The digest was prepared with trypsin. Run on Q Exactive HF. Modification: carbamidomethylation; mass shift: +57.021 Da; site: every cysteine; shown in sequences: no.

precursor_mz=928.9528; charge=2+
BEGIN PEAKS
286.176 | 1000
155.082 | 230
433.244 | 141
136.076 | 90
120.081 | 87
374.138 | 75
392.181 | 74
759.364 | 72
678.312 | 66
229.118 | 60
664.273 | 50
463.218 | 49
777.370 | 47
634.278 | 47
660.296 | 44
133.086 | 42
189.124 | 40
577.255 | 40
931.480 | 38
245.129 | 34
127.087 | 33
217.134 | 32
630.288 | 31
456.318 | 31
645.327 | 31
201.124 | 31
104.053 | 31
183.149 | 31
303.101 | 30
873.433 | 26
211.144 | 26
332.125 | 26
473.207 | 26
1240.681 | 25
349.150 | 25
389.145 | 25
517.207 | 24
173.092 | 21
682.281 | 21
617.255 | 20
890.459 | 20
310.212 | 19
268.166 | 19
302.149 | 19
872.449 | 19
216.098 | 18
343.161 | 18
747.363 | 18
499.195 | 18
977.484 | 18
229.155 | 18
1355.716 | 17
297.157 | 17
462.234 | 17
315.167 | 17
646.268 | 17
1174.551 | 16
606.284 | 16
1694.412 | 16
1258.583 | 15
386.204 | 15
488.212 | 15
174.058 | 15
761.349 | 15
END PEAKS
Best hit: DLYANTVLSGGTTMFPGI
Probability: 0.99
PTMs: none
Chemical formula: C83H129N19O27S
Intensity explained: 74%
Bonds covered: 11 of 17
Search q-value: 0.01
Precursor neutral mass: 1855.891 Da
Cleavage: one end was not made by the enzyme
Peaks accounted for: {"immonium M": 104.05, "immonium F": 120.08, "PG-CO internal": 127.09, "immonium Y": 136.08, "PG internal": 155.08, "y_2": 189.12, "a_2": 201.12, "NT internal": 216.10, "FP-CO internal": 217.13, "b_2": 229.12, "FP internal": 245.13, "y_3-H2O": 268.17, "y_3": 286.18, "NTV-H2O internal": 297.16, "FPG internal": 302.15, "NTV internal": 315.17, "YAN internal": 349.15, "ANTV internal": 386.20, "b_3": 392.18, "y_4": 433.24, "LYAN internal": 462.23, "b_4": 463.22, "b_5": 577.26, "b_6-H2O": 660.30, "b_6": 678.31, "b_7-H2O": 759.36, "b_7": 777.37, "b_8-H2O": 872.45, "b_8-NH3": 873.43, "b_8": 890.46, "b_9": 977.48}